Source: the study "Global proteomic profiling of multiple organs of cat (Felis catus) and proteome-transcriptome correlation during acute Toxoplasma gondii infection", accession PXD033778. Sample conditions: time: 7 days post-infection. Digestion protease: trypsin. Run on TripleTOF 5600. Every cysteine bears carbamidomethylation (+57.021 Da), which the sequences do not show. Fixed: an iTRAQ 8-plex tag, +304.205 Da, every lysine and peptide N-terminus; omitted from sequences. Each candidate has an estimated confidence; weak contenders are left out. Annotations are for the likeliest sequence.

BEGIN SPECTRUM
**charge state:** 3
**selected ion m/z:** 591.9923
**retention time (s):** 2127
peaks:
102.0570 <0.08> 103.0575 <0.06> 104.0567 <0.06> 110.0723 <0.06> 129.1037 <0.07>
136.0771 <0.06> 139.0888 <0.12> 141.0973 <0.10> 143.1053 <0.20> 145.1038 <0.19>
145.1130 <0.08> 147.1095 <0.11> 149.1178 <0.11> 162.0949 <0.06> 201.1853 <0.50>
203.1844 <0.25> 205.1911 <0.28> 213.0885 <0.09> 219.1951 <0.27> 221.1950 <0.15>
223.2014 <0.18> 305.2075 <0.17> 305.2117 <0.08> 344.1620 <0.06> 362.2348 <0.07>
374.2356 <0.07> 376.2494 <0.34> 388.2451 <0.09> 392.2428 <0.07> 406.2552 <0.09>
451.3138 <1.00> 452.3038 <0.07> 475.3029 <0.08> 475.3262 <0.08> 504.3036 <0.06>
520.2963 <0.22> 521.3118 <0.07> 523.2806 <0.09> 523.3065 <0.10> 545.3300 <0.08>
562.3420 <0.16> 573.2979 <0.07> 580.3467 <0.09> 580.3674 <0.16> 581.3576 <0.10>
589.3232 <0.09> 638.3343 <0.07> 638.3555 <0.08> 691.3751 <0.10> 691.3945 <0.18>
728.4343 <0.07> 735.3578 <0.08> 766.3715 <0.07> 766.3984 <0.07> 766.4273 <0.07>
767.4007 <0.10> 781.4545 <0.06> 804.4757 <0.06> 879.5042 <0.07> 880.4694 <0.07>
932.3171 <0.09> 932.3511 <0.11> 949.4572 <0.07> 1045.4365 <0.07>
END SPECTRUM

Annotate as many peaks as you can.
m/z 451.3138: y1
m/z 376.2494: b1
m/z 475.3262: b2
m/z 562.3420: b3
m/z 691.3945: b4
m/z 804.4757: b5
m/z 305.2117: tag ion

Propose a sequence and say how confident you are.
AVSEIMEMQK (prob. 0.98)

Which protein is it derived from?
IKBKB interacting protein (IKBIP, A0ABI7Z4U2), residues 387 to 396.

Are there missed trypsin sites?
The peptide contains none.

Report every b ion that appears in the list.
b1, b2, b3, b4 and b5.